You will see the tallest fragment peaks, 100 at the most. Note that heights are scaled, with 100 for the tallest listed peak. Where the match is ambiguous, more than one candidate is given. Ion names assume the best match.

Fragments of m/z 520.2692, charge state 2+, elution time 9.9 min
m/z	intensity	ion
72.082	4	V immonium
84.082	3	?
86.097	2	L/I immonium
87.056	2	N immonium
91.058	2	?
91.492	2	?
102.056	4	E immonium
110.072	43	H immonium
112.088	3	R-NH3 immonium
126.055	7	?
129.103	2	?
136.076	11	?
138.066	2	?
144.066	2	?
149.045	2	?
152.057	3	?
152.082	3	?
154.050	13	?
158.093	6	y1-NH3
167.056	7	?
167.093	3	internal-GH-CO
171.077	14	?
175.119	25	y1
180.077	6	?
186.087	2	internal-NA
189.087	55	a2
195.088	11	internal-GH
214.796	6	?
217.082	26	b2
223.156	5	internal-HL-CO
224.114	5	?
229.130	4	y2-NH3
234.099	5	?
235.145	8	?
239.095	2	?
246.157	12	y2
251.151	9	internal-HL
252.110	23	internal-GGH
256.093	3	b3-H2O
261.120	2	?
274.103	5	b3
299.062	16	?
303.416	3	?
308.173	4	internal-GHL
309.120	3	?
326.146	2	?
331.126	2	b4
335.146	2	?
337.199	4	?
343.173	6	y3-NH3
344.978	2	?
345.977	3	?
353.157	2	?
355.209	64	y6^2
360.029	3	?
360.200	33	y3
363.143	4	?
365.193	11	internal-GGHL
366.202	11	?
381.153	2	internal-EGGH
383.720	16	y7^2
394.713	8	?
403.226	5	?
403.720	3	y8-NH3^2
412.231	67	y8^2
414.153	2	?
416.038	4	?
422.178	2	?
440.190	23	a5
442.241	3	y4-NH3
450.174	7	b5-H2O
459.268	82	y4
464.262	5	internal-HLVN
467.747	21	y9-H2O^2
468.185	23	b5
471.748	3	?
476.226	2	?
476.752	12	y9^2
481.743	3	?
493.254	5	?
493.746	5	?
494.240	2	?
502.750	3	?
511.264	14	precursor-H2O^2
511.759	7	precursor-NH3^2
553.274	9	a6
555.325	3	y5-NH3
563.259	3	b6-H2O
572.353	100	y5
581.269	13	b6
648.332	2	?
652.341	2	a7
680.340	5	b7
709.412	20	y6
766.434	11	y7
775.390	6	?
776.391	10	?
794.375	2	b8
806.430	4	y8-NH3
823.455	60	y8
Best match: SEGGHLVNAR (confidence 0.99)
Modified residues: none; Error: +3.1 ppm; Intensity explained: 79%; Backbone bonds with an ion: 9 of 9; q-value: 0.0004; Taxon: Candidatus Nitrospira; Order not shown by the fragments: none

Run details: The sample comes from Candidatus Nitrospira inopinata. Digestion protease: trypsin. Fragmentation was carried out by HCD, with Q Exactive HF as the instrument.